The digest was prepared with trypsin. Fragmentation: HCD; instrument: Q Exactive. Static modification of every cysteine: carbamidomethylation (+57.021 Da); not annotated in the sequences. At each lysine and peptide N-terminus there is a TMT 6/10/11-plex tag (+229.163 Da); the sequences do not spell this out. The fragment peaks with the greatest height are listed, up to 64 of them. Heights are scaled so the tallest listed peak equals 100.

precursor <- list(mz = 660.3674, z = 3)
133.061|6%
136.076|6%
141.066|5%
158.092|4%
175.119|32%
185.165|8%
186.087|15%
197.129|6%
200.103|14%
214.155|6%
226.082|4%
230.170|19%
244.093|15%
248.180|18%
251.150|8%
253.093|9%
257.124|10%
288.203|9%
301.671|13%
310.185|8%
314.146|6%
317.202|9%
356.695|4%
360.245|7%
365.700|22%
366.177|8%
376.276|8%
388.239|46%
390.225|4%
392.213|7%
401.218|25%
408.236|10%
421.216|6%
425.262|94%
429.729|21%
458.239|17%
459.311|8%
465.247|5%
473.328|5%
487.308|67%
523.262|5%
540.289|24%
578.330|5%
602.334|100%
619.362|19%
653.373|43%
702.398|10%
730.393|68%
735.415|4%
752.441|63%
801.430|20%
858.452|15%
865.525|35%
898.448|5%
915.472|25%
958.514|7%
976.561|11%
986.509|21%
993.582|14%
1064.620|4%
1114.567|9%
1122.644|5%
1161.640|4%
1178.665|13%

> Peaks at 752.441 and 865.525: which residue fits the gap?
The match is leucine or isoleucine (L/I): gap 113.084, residue mass 113.084.

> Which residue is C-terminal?
Residue: arginine (R).

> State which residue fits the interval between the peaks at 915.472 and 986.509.
Measured gap 71.037 versus residue mass 71.037: a match to alanine (A).

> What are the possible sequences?
SAVDQAGGAQIVIDHLR (prob. 0.99)

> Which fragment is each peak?
175.119 y1+ | 288.203 y2+ | 425.262 y3+ | 540.289 y4+ | 653.373 y5+ | 752.441 y6+ | 865.525 y7+ | 993.582 y8+ | 1064.620 y9+ | 1178.665 y11+ | 317.202 b1+ | 388.239 b2+ | 487.308 b3+ | 602.334 b4+ | 730.393 b5+ | 801.430 b6+ | 858.452 b7+ | 915.472 b8+ | 986.509 b9+ | 1114.567 b10+ | 158.092 y1-NH3+ | 408.236 y3-NH3+ | 523.262 y4-NH3+ | 735.415 y6-NH3+ | 976.561 y8-NH3+ | 1161.640 y11-NH3+ | 898.448 b8-NH3+ | 360.245 a2+ | 459.311 a3+ | 702.398 a5+ | 958.514 a9+ | 186.087 internal-AGG | 200.103 internal-QA | 244.093 internal-DQ | 251.150 internal-HL | 253.093 internal-DH | 257.124 internal-QAG | 314.146 internal-QAGG | 366.177 internal-IDH | 465.247 internal-VIDH | 230.170 tag ion

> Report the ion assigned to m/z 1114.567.
Peak m/z 1114.567 -> b10+: the first 10 residues (SAVDQAGGAQ), charge 1+.

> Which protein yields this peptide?
Rap1 GTPase-GDP dissociation stimulator 1 (RAP1GDS1, P52306), residues 125 to 141.

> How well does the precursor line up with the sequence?
With a calculated m/z of 660.3672, the error comes to +0.2 ppm.